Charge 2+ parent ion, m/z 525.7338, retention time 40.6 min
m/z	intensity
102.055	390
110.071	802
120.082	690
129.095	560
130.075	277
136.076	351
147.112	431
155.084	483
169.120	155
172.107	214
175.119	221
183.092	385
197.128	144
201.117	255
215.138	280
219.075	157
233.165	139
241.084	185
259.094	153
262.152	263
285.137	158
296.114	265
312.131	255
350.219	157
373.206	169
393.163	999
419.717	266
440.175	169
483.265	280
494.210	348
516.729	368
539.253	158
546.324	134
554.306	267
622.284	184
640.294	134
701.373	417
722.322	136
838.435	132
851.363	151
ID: QAEEVTPC[+45.9877]K [99%]
Mass error: +0.8 ppm | Bond coverage: 5 of 8 | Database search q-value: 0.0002 | Observed mass: 1049.453 Da | Residues the ladder does not order: Q1-A2, E4-V5, P7-C8
Peaks accounted for:
m/z 393.16: y3
m/z 147.11: y1
m/z 102.06: imm(E)
m/z 516.73: prec-H2O++
m/z 494.21: y4
m/z 172.11: a2
m/z 440.18: b4-H2O
m/z 851.36: y7
m/z 722.32: y6
m/z 640.29: b6-H2O
Probably co-isolated: IVHFAPGPGR (2+, m/z 525.80): y1 175.12, b3 350.22, y5 483.27, y6 554.31, y7 701.37, y8 838.44

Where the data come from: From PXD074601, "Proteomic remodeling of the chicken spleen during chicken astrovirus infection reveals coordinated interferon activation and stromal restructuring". Species of origin: Gallus gallus. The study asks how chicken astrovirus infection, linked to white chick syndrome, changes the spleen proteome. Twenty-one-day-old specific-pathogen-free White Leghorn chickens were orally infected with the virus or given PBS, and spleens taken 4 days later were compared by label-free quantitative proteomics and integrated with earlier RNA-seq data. Protease: trypsin. What were the spectra measured on? Q Exactive.